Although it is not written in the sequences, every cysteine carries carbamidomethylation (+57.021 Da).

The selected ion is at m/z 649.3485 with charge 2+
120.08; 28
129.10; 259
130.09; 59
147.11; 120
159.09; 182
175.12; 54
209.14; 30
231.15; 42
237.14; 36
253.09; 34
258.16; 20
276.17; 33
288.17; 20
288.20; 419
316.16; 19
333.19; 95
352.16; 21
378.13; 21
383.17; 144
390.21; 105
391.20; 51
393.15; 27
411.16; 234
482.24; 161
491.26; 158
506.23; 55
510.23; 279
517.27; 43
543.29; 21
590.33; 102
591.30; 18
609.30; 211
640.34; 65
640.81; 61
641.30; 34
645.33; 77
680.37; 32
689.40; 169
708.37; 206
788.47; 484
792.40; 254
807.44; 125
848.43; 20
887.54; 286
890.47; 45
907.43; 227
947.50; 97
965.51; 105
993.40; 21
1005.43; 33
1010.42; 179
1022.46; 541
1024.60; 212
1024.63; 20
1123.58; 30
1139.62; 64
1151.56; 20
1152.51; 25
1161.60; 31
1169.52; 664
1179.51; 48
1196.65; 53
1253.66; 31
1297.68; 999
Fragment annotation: y7 788.47; y8 887.54; b5 510.23; y1-H2O 129.10; b4 411.16; y9 1024.60; b6 609.30; b7 708.37; Imm-W 159.09; y6 689.40; a5 482.24; y4 491.26; a4 383.17; b8 807.44; y1 147.11; b10 965.51; y3 390.21; y5 590.33; b10-H2O 947.50; y2 333.19; p-H2O²⁺ 640.34; y10 1139.62; y1-NH3 130.09; y11 1196.65; b9-H2O 890.47; int HV 237.14; int DH 253.09; a7 680.37; int HV-CO 209.14; b4-H2O 393.15; int DHV 352.16; y2-NH3 316.16
First choice: TGDHVVVVTGWK
Assignment confidence: 0.99
Chemical formula: C59H92N16O17
Monoisotopic mass: 1296.6826 Da
Error: -0.1 ppm
Protein's organism: Trichoplusia ni
Measured neutral mass: 1296.682 Da
Residues whose order the peaks leave open: none

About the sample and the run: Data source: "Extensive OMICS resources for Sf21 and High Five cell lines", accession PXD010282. The study covers Spodoptera frugiperda and Trichoplusia ni. Sample conditions: strain: High Five; material: cells; extract: tryptic peptides, high pH reversed-phase prefractionated; method: MaxQuant Andromeda peak list, HCD FTMS. Proteins were cut into peptides with trypsin. Where isotope peaks gave a fragment's charge, it was converted to its singly charged m/z.